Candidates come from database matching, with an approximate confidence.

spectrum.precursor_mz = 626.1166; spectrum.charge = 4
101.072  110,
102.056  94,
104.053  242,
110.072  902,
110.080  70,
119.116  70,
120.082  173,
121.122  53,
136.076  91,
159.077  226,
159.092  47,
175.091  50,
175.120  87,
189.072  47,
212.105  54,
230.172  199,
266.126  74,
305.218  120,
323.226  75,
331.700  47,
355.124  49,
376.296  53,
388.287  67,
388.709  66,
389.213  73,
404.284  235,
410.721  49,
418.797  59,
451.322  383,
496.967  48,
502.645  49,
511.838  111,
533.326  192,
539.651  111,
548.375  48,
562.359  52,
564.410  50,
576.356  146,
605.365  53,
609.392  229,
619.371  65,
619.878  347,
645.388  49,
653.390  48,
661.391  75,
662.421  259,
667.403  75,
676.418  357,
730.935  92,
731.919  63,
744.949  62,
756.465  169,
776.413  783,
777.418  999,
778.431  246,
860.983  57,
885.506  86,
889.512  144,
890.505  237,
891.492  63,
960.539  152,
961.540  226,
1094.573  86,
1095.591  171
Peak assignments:
* 451.322 = y1 +K[+304.2071]
* 609.392 = y3 +SA
* 756.465 = y4 +F
* 885.506 = y5 +E
* 404.284 = b1 +[+304.2071]-V
* 418.797 = b2++ +K[+304.2071]
* 511.838 = b3++ +W
* 576.356 = b4++ +E
* 619.878 = b5++ +S
* 676.418 = b6++ +L
* 744.949 = b7++ +H
* 496.967 = b7+++
* 539.651 = b8+++ +Q
* 101.072 = imm(Q)
* 102.056 = imm(E)
* 110.072 = imm(H)
* 120.082 = imm(F)
* 159.092 = imm(W)
* 305.218 = intact tag
Peptide: [+304.2071]-VK[+304.2071]WESLHQEFSAK[+304.2071]
Match confidence: 99%
Formula: C97[13C]21H184N22[15N]6O30; Precursor mass error: +4.5 ppm; Matched intensity: 38%; Cleavages seen: 11 of 12; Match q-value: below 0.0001; Species: Mus musculus; Residues whose order the peaks leave open: S11-A12

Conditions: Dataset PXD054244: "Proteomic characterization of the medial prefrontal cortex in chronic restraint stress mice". The sample comes from Mus musculus. The sample: material: medial prefrontal cortex. The digesting enzyme was trypsin. The instrument in this experiment was Orbitrap Fusion Lumos.